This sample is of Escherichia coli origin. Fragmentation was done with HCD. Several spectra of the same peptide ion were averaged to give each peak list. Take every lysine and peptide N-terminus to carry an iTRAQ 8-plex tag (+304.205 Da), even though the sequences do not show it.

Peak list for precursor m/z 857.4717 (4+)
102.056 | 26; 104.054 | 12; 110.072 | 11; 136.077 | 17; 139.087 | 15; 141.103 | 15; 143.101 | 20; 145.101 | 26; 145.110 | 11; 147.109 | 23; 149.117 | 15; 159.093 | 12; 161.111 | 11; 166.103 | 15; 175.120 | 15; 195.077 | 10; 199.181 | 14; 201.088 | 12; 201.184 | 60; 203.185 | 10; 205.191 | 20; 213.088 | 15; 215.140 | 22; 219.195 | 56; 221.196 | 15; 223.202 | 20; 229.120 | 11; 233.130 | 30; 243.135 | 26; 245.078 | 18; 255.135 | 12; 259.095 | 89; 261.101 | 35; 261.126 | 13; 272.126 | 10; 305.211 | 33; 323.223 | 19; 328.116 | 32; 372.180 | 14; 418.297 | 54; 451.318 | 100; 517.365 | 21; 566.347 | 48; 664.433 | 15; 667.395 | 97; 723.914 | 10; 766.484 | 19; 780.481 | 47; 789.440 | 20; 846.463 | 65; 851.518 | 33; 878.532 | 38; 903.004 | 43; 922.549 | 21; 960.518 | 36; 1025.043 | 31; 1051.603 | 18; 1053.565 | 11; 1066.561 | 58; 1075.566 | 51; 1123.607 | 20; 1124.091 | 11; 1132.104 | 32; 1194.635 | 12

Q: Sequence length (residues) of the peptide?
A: 25 amino acid residues.

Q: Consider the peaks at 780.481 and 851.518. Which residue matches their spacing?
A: The observed gap, 71.037, agrees with the residue mass of alanine (A), 71.037.

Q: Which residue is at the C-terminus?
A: Residue: lysine (K).

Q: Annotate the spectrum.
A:
451.318	y1 +K
566.347	y2 +D
667.395	y3 +T
780.481	y4 +I
851.518	y5 +A
922.549	y6 +A
1051.603	y7 +E
418.297	b1 +I
517.365	b2 +V
664.433	b3 +F
878.532	b5 +VD
723.914	b10^2
789.440	b11^2 +M
846.463	b12^2 +N
903.004	b13^2 +I
960.518	b14^2 +D
1025.043	b15^2 +E
1075.566	b16^2 +T
1132.104	b17^2 +L
1066.561	b16-18^2
201.088	internal-EA
213.088	internal-PD
215.140	internal-TL
229.120	internal-ID
243.135	internal-IE
245.078	internal-DE
272.126	internal-EAA
102.056	E immonium
104.054	M immonium
305.211	intact tag

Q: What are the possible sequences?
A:
  IVFVDVRPDTMNIDETLIEAAITDK [99%]

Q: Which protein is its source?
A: dTDP-4-amino-4,6-dideoxygalactose transaminase (wecE, P27833), residues 95 to 119.